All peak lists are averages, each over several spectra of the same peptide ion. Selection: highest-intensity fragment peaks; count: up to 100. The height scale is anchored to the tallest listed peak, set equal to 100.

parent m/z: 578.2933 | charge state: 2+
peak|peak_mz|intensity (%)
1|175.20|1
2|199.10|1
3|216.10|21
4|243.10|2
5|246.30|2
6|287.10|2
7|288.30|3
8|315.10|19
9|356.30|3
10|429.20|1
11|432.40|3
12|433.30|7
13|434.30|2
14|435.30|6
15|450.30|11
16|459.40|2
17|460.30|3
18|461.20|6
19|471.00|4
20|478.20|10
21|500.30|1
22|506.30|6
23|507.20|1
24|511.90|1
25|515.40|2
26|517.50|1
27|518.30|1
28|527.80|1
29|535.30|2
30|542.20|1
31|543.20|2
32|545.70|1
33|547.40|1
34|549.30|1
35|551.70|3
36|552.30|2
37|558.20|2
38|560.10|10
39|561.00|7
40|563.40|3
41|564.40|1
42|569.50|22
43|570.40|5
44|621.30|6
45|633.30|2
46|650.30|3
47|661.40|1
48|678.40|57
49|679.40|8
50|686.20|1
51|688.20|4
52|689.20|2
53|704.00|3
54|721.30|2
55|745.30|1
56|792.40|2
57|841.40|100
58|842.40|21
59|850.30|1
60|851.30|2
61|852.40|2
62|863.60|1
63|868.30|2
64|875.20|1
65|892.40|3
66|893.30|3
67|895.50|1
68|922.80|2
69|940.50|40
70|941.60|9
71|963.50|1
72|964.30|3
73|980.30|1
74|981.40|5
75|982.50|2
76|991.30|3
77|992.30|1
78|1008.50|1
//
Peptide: TNVYGDAFIR
Posterior probability: 0.99
PTMs: none
Backbone bonds with an ion: 8 of 9
Organism: Schizosaccharomyces pombe
Peak assignments:
216.10	b2
288.30	y2
315.10	b3
435.30	y3
450.30	a4
460.30	b4-H2O
461.20	b4-NH3
478.20	b4
506.30	y4
507.20	y4 isotope
569.50	prec-H2O(2+)
621.30	y5
650.30	b6
678.40	y6
679.40	y6 isotope
721.30	b7
841.40	y7
842.40	y7 isotope
868.30	b8
940.50	y8
941.60	y8 isotope
981.40	b9
982.50	b9 isotope

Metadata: Sample organism: Schizosaccharomyces pombe. Fragmentation by CID. Low-resolution MS/MS; allow 0.5 m/z on fragment masses.